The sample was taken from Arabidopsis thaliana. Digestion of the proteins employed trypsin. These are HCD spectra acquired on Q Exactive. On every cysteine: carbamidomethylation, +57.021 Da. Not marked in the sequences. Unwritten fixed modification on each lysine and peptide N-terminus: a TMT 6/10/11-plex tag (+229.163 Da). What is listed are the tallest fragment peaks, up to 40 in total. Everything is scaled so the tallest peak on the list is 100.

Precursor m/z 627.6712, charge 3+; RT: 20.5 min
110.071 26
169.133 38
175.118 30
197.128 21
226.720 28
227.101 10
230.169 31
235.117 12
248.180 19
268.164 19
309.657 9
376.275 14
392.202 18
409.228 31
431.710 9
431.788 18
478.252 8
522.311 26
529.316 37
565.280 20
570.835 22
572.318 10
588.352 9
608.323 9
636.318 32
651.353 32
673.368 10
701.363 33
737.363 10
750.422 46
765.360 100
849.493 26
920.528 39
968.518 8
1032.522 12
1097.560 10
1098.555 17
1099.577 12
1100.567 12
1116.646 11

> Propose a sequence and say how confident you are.
TM[Oxidation]SAEPVAVVELPHR, confident

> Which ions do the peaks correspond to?
110.071	imm H
169.133	internal PV-CO
175.118	y1+
197.128	internal PV
227.101	internal EP
230.169	tag ion
235.117	internal PH
268.164	internal PVA
392.202	y3-NH3+
409.228	y3+
478.252	b2+
522.311	y4+
565.280	b3+
572.318	b4-CH4SO+
608.323	a4+
636.318	b4+
651.353	y5+
701.363	b5-CH4SO+
737.363	a5+
750.422	y6+
765.360	b5+
849.493	y7+
920.528	y8+
968.518	b8-CH4SO+
1032.522	b8+
1116.646	y10+

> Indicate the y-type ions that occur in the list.
y1, y3, y4, y5, y6, y7, y8 and y10.